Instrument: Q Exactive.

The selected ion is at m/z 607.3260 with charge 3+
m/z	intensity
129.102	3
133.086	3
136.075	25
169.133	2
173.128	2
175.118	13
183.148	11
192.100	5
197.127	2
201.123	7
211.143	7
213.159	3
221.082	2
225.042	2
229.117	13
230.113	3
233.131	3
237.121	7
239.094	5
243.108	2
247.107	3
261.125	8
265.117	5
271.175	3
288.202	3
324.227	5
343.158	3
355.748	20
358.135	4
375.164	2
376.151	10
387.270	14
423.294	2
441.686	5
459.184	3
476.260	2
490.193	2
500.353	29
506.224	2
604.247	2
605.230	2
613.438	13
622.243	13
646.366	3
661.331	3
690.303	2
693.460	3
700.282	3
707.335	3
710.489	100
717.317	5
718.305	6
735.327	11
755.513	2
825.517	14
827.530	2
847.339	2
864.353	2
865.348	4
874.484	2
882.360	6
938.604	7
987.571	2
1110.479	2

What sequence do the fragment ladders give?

Given a precursor m/z of 607.3260 and a charge of 3+, the neutral mass equals 1818.956 Da.

Series: y; read from: C-terminus; start: water plus a proton (19.018):
y1 175.118: +156.100 = R
y2 288.202: +113.084 = L/I
y3 387.270: +99.068 = V
y4 500.353: +113.083 = L/I
y5 613.438: +113.085 = L/I
y6 710.489: +97.051 = P
y7 825.517: +115.028 = D
y8 938.604: +113.087 = L/I
How far from the last y ion to MH+? 881.36 = residues not identified by this step

From the N-terminus, the b series, with one proton (1.007) as its origin:
b2 265.117: +264.110 = a gap that may be T + Y (this step gives no order)
b ion 622.243: +357.126 = residues not identified by this step
b ion 735.327: +113.084 = L/I
b ion 882.360: +147.033 = M(+15.99)
b ion 1110.479: +228.119 = a gap that may be D + L/I, or E + V (this step gives no order)

Sequence with mass gaps: <gap 264.110><gap 357.126>LM(+15.99)LDPLLVLR. Any L could be I.

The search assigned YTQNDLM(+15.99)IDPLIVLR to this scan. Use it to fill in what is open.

YT accounts for the 264.110 gap (calc. 264.111).
QND accounts for the 357.126 gap (calc. 357.128).
Peptide mass: 1818.955 Da (calculated).

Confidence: 0.99
Matched peaks: 175.118 is y(1); 288.202 is y(2); 387.270 is y(3); 500.353 is y(4); 613.438 is y(5); 710.489 is y(6); 355.748 is y(6)++; 825.517 is y(7); 938.604 is y(8); 265.117 is b(2); 622.243 is b(5); 735.327 is b(6); 882.360 is b(7); 1110.479 is b(9); 271.175 is y(2)-NH3; 693.460 is y(6)-NH3; 247.107 is b(2)-H2O; 375.164 is b(3)-H2O; 376.151 is b(3)-NH3; 490.193 is b(4)-NH3; 717.317 is b(6)-H2O; 718.305 is b(6)-NH3; 864.353 is b(7)-H2O; 237.121 is a(2); 707.335 is a(6); 183.148 is internal-PL-CO; 201.123 is internal-DL-CO; 211.143 is internal-PL; 213.159 is internal-IV; 229.117 is internal-DL; 230.113 is internal-TQ; 233.131 is internal-LM(+15.99)-CO; 243.108 is internal-QN; 261.125 is internal-LM(+15.99); 324.227 is internal-PLI; 343.158 is internal-NDL; 358.135 is internal-QND; 423.294 is internal-PLIV; 459.184 is internal-TQND; 136.075 is imm. Y